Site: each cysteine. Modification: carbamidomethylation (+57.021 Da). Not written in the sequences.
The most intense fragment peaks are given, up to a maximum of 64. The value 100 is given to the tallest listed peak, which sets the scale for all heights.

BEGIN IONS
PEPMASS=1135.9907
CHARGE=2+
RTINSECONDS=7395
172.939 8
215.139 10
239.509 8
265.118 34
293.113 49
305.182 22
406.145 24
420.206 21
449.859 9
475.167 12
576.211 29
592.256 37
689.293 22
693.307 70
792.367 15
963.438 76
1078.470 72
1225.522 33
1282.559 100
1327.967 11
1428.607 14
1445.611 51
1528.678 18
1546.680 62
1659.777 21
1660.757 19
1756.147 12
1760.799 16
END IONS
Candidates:
* EYMSTLTYGFN[+0.9840]GNVTGDDTGK, 99%
Molecular formula: C97H143N23O38S; Precursor mass error: -0.7 ppm; Backbone bonds with an ion: 14 of 20; Order not shown by the fragments: E1-Y2, M3-S4, G12-N13, G16-D17, T19-K21
Peak labels: 305.182 [y3], 420.206 [y4], 592.256 [y6], 693.307 [y7], 792.367 [y8], 963.438 [y10], 1078.470 [y11], 1225.522 [y12], 1282.559 [y13], 1445.611 [y14], 1546.680 [y15], 1659.777 [y16], 1760.799 [y17], 293.113 [b2], 1428.607 [y14-NH3], 1528.678 [y15-H2O], 406.145 [b3-H2O], 265.118 [a2], 215.139 [TL internal]

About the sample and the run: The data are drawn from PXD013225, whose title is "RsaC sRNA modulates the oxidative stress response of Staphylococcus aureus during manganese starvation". Sample organism: Staphylococcus aureus. Sample conditions: material: cytoplasmic proteins; method: label-free nanoLC-MS/MS. The sample was digested using trypsin.